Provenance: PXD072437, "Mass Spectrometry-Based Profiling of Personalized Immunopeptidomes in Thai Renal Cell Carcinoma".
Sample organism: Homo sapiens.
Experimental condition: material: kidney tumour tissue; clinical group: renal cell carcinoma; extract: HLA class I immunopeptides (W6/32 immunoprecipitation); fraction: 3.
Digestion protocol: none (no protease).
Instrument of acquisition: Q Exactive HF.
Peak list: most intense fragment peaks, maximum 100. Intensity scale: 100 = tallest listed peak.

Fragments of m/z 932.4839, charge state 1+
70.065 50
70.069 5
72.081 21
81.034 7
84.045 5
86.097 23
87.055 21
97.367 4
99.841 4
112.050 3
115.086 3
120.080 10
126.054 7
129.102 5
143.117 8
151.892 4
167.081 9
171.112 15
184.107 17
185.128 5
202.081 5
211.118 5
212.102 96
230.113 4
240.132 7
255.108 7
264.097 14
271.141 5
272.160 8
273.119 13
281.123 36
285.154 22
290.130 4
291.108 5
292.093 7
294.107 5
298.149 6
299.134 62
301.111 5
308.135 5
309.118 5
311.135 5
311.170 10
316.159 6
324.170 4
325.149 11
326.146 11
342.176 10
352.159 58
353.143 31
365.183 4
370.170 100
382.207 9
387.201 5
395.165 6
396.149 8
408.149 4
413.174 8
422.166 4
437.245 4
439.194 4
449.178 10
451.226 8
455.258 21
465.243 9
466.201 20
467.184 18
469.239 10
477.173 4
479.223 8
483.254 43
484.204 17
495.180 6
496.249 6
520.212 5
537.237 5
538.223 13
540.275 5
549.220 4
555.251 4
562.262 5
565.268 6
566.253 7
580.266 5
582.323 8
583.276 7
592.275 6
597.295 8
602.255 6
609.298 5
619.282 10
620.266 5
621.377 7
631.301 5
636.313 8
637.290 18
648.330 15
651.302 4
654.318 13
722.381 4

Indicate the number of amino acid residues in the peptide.
9 residues in total.

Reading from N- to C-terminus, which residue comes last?
Phenylalanine (F)

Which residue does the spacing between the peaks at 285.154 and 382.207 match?
For a gap of 97.053, the match is proline (P), with residue mass 97.053.

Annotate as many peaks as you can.
y6 (648.33), b2 (171.11), b3 (285.15), b4 (382.21), b5 (496.25), b6 (583.28), b7 (654.32), y6-NH3 (631.30), b4-NH3 (365.18), b5-NH3 (479.22), b6-H2O (565.27), b6-NH3 (566.25), b7-H2O (636.31), b7-NH3 (637.29), a2 (143.12), internal NSA-H2O (255.11), internal SAI (272.16), internal NSA (273.12), internal PNS-H2O (281.12), internal PNS (299.13), internal NPN (326.15), internal PNSA (370.17), internal NPNS (413.17), internal PNSAI (483.25), P immonium (70.07), V immonium (72.08), L/I immonium (86.10), N immonium (87.06), F immonium (120.08)

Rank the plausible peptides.
1) VANPNSAIF (confident)